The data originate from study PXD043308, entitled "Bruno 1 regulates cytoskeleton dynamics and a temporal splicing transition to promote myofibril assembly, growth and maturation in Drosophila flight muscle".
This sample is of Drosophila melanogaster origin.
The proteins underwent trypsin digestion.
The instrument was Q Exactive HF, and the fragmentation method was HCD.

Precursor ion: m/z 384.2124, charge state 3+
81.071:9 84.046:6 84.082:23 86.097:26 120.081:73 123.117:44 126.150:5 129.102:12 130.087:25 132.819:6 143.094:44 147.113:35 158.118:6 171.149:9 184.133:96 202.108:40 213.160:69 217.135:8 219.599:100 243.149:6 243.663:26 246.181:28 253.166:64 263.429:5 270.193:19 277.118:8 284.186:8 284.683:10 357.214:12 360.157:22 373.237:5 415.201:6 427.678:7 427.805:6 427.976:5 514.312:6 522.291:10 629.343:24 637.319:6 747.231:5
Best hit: LRPFDFEVK [99%]
Modified residues: none; Calculated mass: 1149.6182 Da; Matched intensity: 42%; Bond coverage: 5 of 8; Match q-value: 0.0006; Organism: Drosophila melanogaster; Observed mass: 1149.615 Da
Peak identities:
81.071 9 n/a
84.046 6 n/a
84.082 23 immonium K-17
86.097 26 immonium L/I
120.081 73 immonium F
123.117 44 n/a
126.150 5 n/a
129.102 12 y1-18
130.087 25 y1-17
132.819 6 n/a
143.094 44 n/a
147.113 35 y1
158.118 6 n/a
171.149 9 n/a
184.133 96 n/a
202.108 40 n/a
213.160 69 n/a
217.135 8 n/a
219.599 100 n/a
243.149 6 n/a
243.663 26 n/a
246.181 28 y2
253.166 64 b2-17
263.429 5 n/a
270.193 19 b2
277.118 8 n/a
284.186 8 n/a
284.683 10 n/a
357.214 12 y3-18
360.157 22 int. PFD
373.237 5 n/a
415.201 6 n/a
427.678 7 n/a
427.805 6 n/a
427.976 5 n/a
514.312 6 b4
522.291 10 y4
629.343 24 b5
637.319 6 y5
747.231 5 n/a